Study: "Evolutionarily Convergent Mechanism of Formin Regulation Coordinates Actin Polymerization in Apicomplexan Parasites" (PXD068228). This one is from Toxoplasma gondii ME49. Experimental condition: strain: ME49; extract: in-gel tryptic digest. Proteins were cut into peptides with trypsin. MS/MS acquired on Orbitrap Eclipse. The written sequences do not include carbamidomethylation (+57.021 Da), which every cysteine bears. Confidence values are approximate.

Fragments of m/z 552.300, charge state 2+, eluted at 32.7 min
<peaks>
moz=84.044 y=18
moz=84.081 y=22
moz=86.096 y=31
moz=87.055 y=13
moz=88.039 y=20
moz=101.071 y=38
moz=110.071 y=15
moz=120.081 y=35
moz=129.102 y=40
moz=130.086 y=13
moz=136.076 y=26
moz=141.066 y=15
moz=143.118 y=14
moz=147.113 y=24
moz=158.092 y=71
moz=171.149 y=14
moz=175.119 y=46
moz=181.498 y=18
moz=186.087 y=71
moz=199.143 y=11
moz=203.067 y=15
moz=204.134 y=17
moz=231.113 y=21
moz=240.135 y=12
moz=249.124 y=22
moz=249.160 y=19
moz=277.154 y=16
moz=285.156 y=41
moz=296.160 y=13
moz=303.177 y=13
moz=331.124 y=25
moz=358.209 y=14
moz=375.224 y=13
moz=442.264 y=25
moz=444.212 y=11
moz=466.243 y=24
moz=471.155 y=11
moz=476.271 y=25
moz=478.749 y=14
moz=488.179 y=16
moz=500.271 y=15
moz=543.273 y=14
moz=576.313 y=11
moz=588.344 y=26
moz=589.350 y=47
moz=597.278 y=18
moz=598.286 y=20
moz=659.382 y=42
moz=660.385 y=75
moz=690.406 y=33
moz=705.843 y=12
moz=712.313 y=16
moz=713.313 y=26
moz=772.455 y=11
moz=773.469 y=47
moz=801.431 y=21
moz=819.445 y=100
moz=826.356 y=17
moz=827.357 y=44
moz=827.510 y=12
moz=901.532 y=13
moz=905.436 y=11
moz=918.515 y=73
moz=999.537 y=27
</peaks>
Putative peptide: NAVETITVEK
Match probability: 99%
Calculated monoisotopic mass: 1102.5870 Da; Share of listed intensity explained: 40%; Backbone bonds with an ion: 7 of 9; Source protein: Inner membrane complex protein IMC2A (IMC2A, S8G6H2); Protein's organism: Toxoplasma gondii; Precursor neutral mass: 1102.585 Da; Stretches of unproven order: N1-A2, V8-E9
Ion assignments:
- immonium E-H2O, 84.044
- immonium K-NH3, 84.081
- immonium L/I, 86.096
- a1, 87.055
- y1-H2O, 129.102
- y1-NH3, 130.086
- y1, 147.113
- a2, 158.092
- b2, 186.087
- b3, 285.156
- y3, 375.224
- y4, 476.271
- y5, 589.350
- y6, 690.406
- y7-H2O, 801.431
- y7, 819.445
- y8, 918.515
Likely interfering peptide: SDQLAAQITR [z=2] - y1 175.119, b2 203.067, b3 331.124, b4 444.212, y5 588.344, y6 659.382